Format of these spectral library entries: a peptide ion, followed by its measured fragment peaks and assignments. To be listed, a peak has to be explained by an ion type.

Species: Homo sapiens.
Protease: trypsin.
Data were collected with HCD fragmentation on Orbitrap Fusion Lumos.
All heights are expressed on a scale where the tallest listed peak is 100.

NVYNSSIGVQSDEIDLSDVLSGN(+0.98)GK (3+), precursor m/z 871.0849
-----
[129.102,58] (y1-H2O)
[136.075,70] (Y immonium)
[147.113,32] (y1)
[186.124,98] (a2)
[201.125,42] (int(SI))
[203.068,30] (int(SD))
[204.134,46] (y2)
[214.119,66] (b2)
[216.099,47] (int(QS))
[228.135,23] (int(VQ))
[319.161,25] (y3)
[332.111,22] (int(SDE))
[376.184,39] (y4)
[377.184,39] (b3)
[463.214,100] (y5)
[576.293,61] (y6)
[675.367,25] (y7)
[760.354,27] (b7-H2O)
[790.395,48] (y8)
[830.893,24] (y16-NH3^2+)
[831.392,34] (y16-NH3^2+ isotope)
[835.400,24] (b8)
[877.430,100] (y9)
[990.513,32] (y10)
[1105.536,92] (y11)
[1218.612,30] (y12)
-----
How sure: 99%

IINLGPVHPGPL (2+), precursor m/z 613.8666
-----
[110.071,32] (H immonium)
[155.081,11] (int(GP))
[169.134,22] (int(PV-CO))
[197.128,11] (int(PV))
[199.181,100] (a2)
[200.139,36] (int(IN-CO))
[227.176,44] (b2)
[228.135,32] (int(IN))
[229.155,21] (y2)
[235.119,10] (int(HP))
[341.218,41] (b3)
[383.230,36] (y4)
[391.210,34] (int(GPVH))
[520.288,12] (y5)
[716.412,18] (y7)
[773.431,58] (y8)
[886.519,17] (y9)
[1000.555,43] (y10)
-----
How sure: 99%